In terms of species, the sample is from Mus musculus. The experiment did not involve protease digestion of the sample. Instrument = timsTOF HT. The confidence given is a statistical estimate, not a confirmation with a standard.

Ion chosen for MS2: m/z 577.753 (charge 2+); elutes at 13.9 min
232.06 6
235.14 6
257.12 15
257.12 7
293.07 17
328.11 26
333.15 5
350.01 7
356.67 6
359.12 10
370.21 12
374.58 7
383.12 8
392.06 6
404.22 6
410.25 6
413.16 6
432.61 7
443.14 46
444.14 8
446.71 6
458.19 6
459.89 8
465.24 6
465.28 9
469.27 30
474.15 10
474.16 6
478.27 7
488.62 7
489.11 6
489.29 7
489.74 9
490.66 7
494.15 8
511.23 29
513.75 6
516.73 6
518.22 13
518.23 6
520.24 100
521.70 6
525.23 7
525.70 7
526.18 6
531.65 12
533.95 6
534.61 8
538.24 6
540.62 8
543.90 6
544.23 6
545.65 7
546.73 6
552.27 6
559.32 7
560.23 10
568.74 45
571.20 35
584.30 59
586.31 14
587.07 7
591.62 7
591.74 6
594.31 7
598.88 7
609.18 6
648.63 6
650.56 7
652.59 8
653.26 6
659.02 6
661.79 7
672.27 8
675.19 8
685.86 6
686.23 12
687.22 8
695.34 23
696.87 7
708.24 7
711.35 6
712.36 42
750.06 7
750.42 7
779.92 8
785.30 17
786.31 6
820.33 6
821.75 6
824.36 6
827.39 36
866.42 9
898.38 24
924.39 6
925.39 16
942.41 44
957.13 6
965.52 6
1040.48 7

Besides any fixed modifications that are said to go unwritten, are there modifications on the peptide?
No, none.

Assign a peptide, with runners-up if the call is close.
DPDDQDVIHT
Probability: 0.99

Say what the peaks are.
{"y2": 257.12, "b3": 328.11, "int(DDQ)": 359.12, "y3": 370.21, "b4": 443.14, "int(DQDV)": 458.19, "int(DVIH)": 465.24, "y4": 469.27, "int(DDQD)": 474.15, "y9-H2O 2+": 511.23, "b9 2+": 518.22, "y9 2+": 520.24, "p-H2O 2+": 568.74, "b5": 571.20, "y5": 584.30, "b6": 686.23, "y6-NH3": 695.34, "y6": 712.36, "b7": 785.30, "y7": 827.39, "b8": 898.38, "y8-H2O": 924.39, "y8-NH3": 925.39, "y8": 942.41}

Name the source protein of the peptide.
Mitochondrial coenzyme A diphosphatase NUDT8 (Nudt8, Q9CR24), residues 72 to 81.